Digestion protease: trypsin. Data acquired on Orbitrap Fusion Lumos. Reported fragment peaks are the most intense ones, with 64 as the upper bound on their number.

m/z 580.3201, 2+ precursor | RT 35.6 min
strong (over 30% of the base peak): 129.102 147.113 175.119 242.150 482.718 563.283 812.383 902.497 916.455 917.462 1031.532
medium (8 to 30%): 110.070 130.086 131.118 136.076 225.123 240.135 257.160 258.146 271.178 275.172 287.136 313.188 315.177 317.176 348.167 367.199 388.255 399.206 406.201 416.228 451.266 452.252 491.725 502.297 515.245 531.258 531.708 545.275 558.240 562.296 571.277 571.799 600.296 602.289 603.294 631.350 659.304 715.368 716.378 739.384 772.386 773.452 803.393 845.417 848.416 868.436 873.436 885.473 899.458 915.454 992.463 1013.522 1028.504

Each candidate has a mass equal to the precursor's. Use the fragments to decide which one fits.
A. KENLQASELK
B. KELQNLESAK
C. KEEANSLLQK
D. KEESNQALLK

C, sequence KEEANSLLQK. Matched ions (b and y): 5 for A, 5 for B, 11 for C and 6 for D.

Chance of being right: 0.99
Peak annotations:
- 129.102: y1-H2O
- 130.086: y1-NH3
- 147.113: y1
- 240.135: b2-H2O
- 257.160: y2-H2O
- 258.146: b2
- 275.172: y2
- 388.255: y3
- 571.799: precursor-NH3++
- 659.304: b6
- 772.386: b7
- 773.452: y7
- 868.436: b8-NH3
- 885.473: b8
- 902.497: y8
- 1013.522: b9
- 1031.532: y9